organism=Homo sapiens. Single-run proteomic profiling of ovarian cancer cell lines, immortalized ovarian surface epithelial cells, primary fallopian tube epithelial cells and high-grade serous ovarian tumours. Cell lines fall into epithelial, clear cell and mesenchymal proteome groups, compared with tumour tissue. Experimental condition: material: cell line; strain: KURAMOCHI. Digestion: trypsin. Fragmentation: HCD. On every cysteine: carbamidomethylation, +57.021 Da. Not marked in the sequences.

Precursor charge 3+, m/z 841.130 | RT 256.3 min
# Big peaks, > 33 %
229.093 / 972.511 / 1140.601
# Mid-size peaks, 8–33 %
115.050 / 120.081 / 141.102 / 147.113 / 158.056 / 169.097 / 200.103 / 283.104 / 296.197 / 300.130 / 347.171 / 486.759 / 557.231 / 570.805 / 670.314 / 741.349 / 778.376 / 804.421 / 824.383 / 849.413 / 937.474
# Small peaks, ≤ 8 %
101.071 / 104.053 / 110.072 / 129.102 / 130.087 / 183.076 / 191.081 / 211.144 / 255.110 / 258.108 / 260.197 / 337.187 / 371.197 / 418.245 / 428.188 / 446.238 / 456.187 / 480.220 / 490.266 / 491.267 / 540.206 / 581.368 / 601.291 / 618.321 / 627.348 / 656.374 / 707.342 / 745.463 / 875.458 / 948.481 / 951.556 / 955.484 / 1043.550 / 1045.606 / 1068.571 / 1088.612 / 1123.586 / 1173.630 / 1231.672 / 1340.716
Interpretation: [Carbamyl]-NAAQELATLLLSLPAPASVQQQSK (firm)
Chemical formula: C109H185N31O37
Calculated mass: 2520.3548 Da
Source protein: E3 ubiquitin-protein ligase UBR4 (UBR4, Q5T4S7)
Taxon: Homo sapiens
Order not shown by the fragments: T8-L9, S18-V19, Q21-S23
Assigned peaks: Q immonium at 101.071, y1-H2O at 129.102, y1-NH3 at 130.087, internal-PA-CO at 141.102, y1 at 147.113, b1 at 158.056, internal-PA at 169.097, internal-AQ at 200.103, internal-LP at 211.144, b2 at 229.093, internal-QE at 258.108, b3-NH3 at 283.104, b3 at 300.130, internal-PAPA at 337.187, b4 at 428.188, y9 2+ at 486.759, y4 at 490.266, b5-NH3 at 540.206, b5 at 557.231, y11 2+ at 570.805, y5-NH3 at 601.291, y5 at 618.321, y12 2+ at 627.348, b6 at 670.314, b7 at 741.349, y7 at 804.421, b8-H2O at 824.383, y8 at 875.458, b9-H2O at 937.474, b9 at 955.484, y9 at 972.511, y10 at 1043.550, b10 at 1068.571, y11 at 1140.601, y13 at 1340.716